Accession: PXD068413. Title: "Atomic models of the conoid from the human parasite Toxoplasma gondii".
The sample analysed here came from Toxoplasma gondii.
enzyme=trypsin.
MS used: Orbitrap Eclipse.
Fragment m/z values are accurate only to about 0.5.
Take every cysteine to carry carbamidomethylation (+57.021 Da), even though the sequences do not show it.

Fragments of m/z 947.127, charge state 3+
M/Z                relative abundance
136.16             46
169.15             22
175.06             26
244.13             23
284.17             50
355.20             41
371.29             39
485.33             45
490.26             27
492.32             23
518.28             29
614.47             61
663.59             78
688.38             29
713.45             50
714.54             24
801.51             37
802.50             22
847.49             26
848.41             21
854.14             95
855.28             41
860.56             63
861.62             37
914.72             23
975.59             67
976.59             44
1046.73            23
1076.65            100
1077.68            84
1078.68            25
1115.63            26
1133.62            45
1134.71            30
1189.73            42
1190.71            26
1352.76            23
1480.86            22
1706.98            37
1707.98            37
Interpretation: SSSAPVSWM[Oxidation]AIPEGAYLTDFVENPVR
Assignment confidence: 99%
Close rivals: n/a
Monoisotopic mass: 2838.3534 Da
Share of listed intensity explained: 68%
Cleavages seen: 11 of 25
Order not shown by the fragments: S1-I11, P12-E13, G14-A15, P24-R26
Peak annotations: 136.16 Y immonium | 175.06 y1+ or b2+ | 244.13 b3-H2O+ | 371.29 y3+ | 485.33 y4+ | 614.47 y5+ | 713.45 y6+ | 714.54 y6+ M+1 | 854.14 y15++ | 860.56 y7+ | 861.62 y7+ M+1 | 975.59 y8+ | 976.59 y8+ M+1 | 1076.65 y9+ | 1077.68 y9+ M+1 | 1115.63 b11-H2O+ | 1133.62 b11+ | 1134.71 b11+ M+1 | 1189.73 y10+ | 1190.71 y10+ M+1 | 1352.76 y11+ | 1480.86 y13+ | 1706.98 y15+ | 1707.98 y15+ M+1